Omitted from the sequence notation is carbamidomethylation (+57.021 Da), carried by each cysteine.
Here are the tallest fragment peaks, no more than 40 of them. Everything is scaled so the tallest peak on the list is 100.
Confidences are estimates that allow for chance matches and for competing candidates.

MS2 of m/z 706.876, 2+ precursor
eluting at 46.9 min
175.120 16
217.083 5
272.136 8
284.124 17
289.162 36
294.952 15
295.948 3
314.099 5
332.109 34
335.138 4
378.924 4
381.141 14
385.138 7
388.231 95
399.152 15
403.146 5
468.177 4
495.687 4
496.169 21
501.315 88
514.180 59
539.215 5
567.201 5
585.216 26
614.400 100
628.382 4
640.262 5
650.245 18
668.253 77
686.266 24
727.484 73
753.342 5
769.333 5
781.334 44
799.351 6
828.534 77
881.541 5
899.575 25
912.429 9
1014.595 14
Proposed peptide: [-17.0265]-QATDDATLLIVNR (very strong)
PTMs: cyclisation to pyroglutamate on the N-terminus | Formula: C60H101N17O22 | Calculated monoisotopic mass: 1411.7307 Da | Matched intensity: 91% | Protein: E3 ubiquitin-protein ligase BRE1B (RNF40, O75150) | Organism: Homo sapiens
Identified fragments: 175.12 y1 | 217.08 TD internal | 272.14 y2-NH3 | 284.12 b3 | 289.16 y2 | 314.10 TDD-H2O internal | 332.11 TDD internal | 381.14 b4-H2O | 388.23 y3 | 399.15 b4 | 403.15 ATDD internal | 496.17 b5-H2O | 501.32 y4 | 514.18 b5 | 567.20 b6-H2O | 585.22 b6 | 614.40 y5 | 668.25 b7-H2O | 686.27 b7 | 727.48 y6 | 781.33 b8-H2O | 799.35 b8 | 828.53 y7 | 899.58 y8 | 912.43 b9 | 1014.60 y9

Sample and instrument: The material is from Homo sapiens. Cleavage enzyme: trypsin. The fragmentation method was HCD.